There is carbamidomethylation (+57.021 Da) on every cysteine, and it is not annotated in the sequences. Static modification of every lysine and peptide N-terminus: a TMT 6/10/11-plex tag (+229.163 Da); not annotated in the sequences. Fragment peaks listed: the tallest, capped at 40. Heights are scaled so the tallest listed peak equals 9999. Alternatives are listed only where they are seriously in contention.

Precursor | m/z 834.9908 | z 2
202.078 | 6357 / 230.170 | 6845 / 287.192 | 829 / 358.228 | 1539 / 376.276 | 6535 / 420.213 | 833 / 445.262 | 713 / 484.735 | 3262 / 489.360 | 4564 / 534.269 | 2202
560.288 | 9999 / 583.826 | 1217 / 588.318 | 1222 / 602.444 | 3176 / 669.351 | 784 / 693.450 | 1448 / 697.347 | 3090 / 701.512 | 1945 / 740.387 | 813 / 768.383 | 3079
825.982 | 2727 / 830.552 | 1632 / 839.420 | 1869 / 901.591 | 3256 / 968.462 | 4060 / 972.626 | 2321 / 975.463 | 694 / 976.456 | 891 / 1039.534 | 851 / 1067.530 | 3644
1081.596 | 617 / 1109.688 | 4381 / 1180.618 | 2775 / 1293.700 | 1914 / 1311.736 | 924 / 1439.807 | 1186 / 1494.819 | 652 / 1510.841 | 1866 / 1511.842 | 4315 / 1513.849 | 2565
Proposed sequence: GASDHAAEVILK, 0.99
Mods: only the fixed ones
Precursor error: +3.5 ppm
Explained intensity: 78%
Bond coverage: 11 of 11
Order taken from the database: none
Fragment annotation:
202.078 | 6357 none / 230.170 | 6845 intact tag / 287.192 | 829 b1+ / 358.228 | 1539 b2+ / 376.276 | 6535 y1+ / 420.213 | 833 b7++ / 445.262 | 713 b3+ / 484.735 | 3262 b8++ / 489.360 | 4564 y2+ / 534.269 | 2202 b9++
560.288 | 9999 b4+ / 583.826 | 1217 none / 588.318 | 1222 none / 602.444 | 3176 y3+ / 669.351 | 784 a5+ / 693.450 | 1448 none / 697.347 | 3090 b5+ / 701.512 | 1945 y4+ / 740.387 | 813 a6+ / 768.383 | 3079 b6+
825.982 | 2727 parent-H2O++ / 830.552 | 1632 y5+ / 839.420 | 1869 b7+ / 901.591 | 3256 y6+ / 968.462 | 4060 b8+ / 972.626 | 2321 y7+ / 975.463 | 694 none / 976.456 | 891 none / 1039.534 | 851 a9+ / 1067.530 | 3644 b9+
1081.596 | 617 none / 1109.688 | 4381 y8+ / 1180.618 | 2775 b10+ / 1293.700 | 1914 b11+ / 1311.736 | 924 y10+ / 1439.807 | 1186 none / 1494.819 | 652 none / 1510.841 | 1866 none / 1511.842 | 4315 none / 1513.849 | 2565 none

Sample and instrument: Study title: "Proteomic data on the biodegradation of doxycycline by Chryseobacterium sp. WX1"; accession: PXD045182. Organism: Chryseobacterium sp. P567. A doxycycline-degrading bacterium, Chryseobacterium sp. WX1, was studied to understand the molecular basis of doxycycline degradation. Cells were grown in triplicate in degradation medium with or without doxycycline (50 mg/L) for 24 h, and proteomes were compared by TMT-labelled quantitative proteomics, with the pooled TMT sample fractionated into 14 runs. Sample conditions: strain: WX1; material: cells; time: 24 h; medium: doxycycline degradation medium. The proteins were cleaved with trypsin. The peptide ions were fragmented by HCD; the mass spectrometer was Orbitrap Exploris 480.